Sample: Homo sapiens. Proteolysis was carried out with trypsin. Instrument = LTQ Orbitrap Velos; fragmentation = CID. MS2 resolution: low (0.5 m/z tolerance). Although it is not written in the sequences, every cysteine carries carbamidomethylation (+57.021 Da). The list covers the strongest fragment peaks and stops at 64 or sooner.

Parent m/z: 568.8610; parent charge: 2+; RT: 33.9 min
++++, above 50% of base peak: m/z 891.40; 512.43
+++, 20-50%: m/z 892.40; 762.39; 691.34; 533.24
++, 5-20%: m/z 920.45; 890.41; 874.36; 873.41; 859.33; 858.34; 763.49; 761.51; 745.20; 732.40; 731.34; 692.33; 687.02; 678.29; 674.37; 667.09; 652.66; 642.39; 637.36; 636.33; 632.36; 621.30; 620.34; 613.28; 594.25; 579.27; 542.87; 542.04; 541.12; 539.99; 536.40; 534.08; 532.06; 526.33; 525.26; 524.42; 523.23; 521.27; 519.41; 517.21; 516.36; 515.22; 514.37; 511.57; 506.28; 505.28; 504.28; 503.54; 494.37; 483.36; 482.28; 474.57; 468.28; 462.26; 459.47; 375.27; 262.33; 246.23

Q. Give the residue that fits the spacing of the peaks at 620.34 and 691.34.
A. Observed 71.00, residue mass 71.04, matched to alanine (A).

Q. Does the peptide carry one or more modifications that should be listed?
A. Yes, record a SILAC label on K2 and a SILAC label on K10.

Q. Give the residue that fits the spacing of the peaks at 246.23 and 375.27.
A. A difference of 129.04 is observed; it matches glutamate (E), residue mass 129.04.

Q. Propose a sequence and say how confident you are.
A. IK[Label:2H(4)]EAADIIQK[Label:2H(4)] [near certain, 99%]

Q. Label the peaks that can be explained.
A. [(505.28, "y4"), (620.34, "y5"), (691.34, "y6"), (762.39, "y7"), (891.40, "y8"), (512.43, "y9²⁺"), (246.23, "b2"), (375.27, "b3"), (517.21, "b5"), (632.36, "b6"), (858.34, "b8"), (674.37, "y6-NH3"), (873.41, "y8-H2O"), (506.28, "y4 M+1"), (692.33, "y6 M+1"), (763.49, "y7 M+1"), (874.36, "y8-H2O M+1"), (892.40, "y8 M+1")]

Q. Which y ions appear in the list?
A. y4, y5, y6, y7, y8 and y9.

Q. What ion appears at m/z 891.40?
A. The ion y8 accounts for m/z 891.40: the last 8 residues (EAADIIQK), charge 1+.

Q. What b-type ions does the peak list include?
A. b2, b3, b5, b6 and b8.

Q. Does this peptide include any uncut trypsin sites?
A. Missed sites: 0.